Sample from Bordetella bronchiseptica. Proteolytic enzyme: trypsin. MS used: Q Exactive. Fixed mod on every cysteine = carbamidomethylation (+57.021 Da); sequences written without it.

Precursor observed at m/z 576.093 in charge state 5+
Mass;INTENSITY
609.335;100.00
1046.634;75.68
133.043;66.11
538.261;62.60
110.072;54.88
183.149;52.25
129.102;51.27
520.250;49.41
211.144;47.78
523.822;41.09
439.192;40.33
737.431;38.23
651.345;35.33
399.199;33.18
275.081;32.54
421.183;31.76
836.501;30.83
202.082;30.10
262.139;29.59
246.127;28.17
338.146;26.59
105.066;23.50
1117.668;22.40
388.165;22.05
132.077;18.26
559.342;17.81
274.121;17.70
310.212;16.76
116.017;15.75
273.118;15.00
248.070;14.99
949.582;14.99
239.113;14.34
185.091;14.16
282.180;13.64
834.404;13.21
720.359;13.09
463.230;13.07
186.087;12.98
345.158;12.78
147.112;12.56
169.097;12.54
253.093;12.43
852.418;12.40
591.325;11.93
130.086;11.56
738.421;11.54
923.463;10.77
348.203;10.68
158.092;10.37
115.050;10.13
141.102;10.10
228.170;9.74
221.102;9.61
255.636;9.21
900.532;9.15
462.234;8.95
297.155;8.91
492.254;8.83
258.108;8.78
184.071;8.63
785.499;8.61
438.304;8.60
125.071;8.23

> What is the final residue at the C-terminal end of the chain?
Lysine, i.e. K.

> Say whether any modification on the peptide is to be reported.
Nope.

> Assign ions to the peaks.
imm(H) 110.072, y1-H2O+ 129.102, y1-NH3+ 130.086, imm(C(cam)) 133.043, internal-AP-CO 141.102, y1+ 147.112, internal-NA-CO 158.092, internal-AP 169.097, internal-PL-CO 183.149, internal-SN-H2O 184.071, internal-NA 186.087, internal-SN 202.082, internal-PL 211.144, internal-HT-H2O 221.102, internal-VK 228.170, internal-HT 239.113, internal-CL-CO 246.127, internal-SC 248.070, internal-HD 253.093, y2+ 262.139, internal-SNA 273.118, internal-CL 274.121, internal-NC 275.081, internal-LAP 282.180, internal-PLV 310.212, b3+ 338.146, internal-CLA 345.158, internal-PLH 348.203, internal-NCL 388.165, y3+ 399.199, b4-H2O+ 421.183, internal-PLVK 438.304, b4+ 439.192, b9++ 462.234, internal-PLHD 463.230, b5-H2O+ 520.250, y9++ 523.822, b5+ 538.261, y10++ 559.342, y5-H2O+ 591.325, y5+ 609.335, b6+ 651.345, y6+ 737.431, b8-H2O+ 834.404, y7+ 836.501, b8+ 852.418, b9+ 923.463, y8+ 949.582, y9+ 1046.634, y10+ 1117.668

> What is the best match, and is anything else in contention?
AEHTVISNASCTTNCLAPLVKPLHDK (confidence 0.99)

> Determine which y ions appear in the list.
y1, y2, y3, y5, y6, y7, y8, y9 and y10.